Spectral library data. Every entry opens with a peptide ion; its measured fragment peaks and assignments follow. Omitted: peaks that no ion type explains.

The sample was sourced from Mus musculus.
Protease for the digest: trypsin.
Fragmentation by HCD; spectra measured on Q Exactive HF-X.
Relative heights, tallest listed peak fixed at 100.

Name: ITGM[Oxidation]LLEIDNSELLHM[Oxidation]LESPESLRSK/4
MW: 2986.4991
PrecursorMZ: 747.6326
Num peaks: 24
215.138 100 b2
254.149 35 b3-H2O
306.111 51 TGM[Oxidation] internal
318.147 80 GM[Oxidation]L internal
408.730 41 y7++
419.193 57 b4
532.282 53 b5
590.360 43 y5
715.349 61 y12++
719.394 37 y6
771.884 39 y13++
774.394 45 b7
816.446 90 y7
819.417 52 y21+++
828.432 60 y14++
886.476 42 y8-NH3
903.479 58 y8
936.469 43 y16++
1032.520 47 y9
1051.011 66 y18++
1107.549 68 y19++
1163.553 60 y20-NH3++
1172.071 68 y20++
1228.619 62 y21++
ID confidence: very strong, 99%

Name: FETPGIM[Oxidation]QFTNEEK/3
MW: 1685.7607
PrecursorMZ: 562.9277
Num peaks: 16
120.081 100 F immonium
129.102 45 y1-H2O
130.086 12 y1-NH3
147.113 20 y1
155.082 12 PG internal
249.123 47 a2
258.145 17 y2-H2O
268.164 9 PGI internal
276.156 8 y2
277.119 30 b2
387.187 9 y3-H2O
519.238 9 y4
620.288 18 y5
645.323 15 b6
767.361 12 y6
878.393 9 y7-NH3
ID confidence: very strong, 99%

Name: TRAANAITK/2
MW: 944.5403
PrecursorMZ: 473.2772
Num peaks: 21
74.061 6 a1
84.081 85 K-NH3 immonium
86.097 32 L/I immonium
101.108 6 K immonium
129.102 100 y1-H2O
130.086 24 y1-NH3
147.113 42 y1
230.150 11 y2-H2O
241.129 3 b2-NH3
248.161 35 y2
258.153 3 b2
284.647 4 b6-NH3++
293.160 5 b6++
400.225 10 b4
464.275 9 p-H2O++
464.766 3 p-NH3++
514.278 6 b5
557.315 5 a6
585.310 26 b6
698.393 14 b7
799.437 4 b8
ID confidence: very strong, 99%

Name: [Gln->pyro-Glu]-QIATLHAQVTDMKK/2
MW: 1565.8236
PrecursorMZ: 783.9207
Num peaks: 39
110.072 22 H immonium
129.103 100 y1-H2O
130.086 13 y1-NH3
147.113 24 y1
197.129 4 a2
257.199 4 y2-H2O
260.143 15 MK internal
275.208 23 y2
296.161 8 b3
369.216 4 a4
379.198 31 b4-H2O
397.208 29 b4
406.248 29 y3
492.284 10 b5-H2O
521.276 8 y4
529.278 25 y9++
585.823 8 y10++
619.361 14 a6
622.325 13 y5
636.345 6 y11++
647.352 31 b6
671.867 5 y12++
718.390 21 b7
721.392 10 y6
774.916 15 p-H2O++
775.413 16 p-NH3++
832.426 5 y7-NH3
846.447 23 b8
849.452 11 y7
920.487 40 y8
945.519 20 b9
1028.559 5 b10-H2O
1039.534 4 y9-H2O
1046.567 4 b10
1057.548 32 y9
1161.593 47 b11
1170.628 6 y10
1292.632 18 b12
1420.717 5 b13
ID confidence: very strong, 99%

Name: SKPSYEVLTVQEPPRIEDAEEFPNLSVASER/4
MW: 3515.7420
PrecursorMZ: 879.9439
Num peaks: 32
325.187 10 PNL internal
391.193 6 y3
462.228 16 y4
486.758 43 y9++
560.293 7 y10++
561.301 18 y5
576.268 6 PSYEV internal
648.329 43 y6
761.416 22 y7
791.391 7 b7
875.456 22 y8
904.478 9 b8
955.481 10 y9-NH3
957.138 6 b25+++
972.510 96 y9
977.510 100 b17++
987.511 8 b9-H2O
1005.523 12 b9
1035.016 7 b18++
1070.535 11 b19++
1078.534 9 y19++
1104.589 6 b10
1119.574 7 y10
1120.576 7 y10 iso1
1126.551 6 b20-NH3++
1135.061 17 b20++
1190.580 7 b21-H2O++
1199.596 43 b21++
1232.630 6 b11
1264.607 6 b22-NH3++
1273.135 19 b22++
1361.687 8 b12
ID confidence: very strong, 99%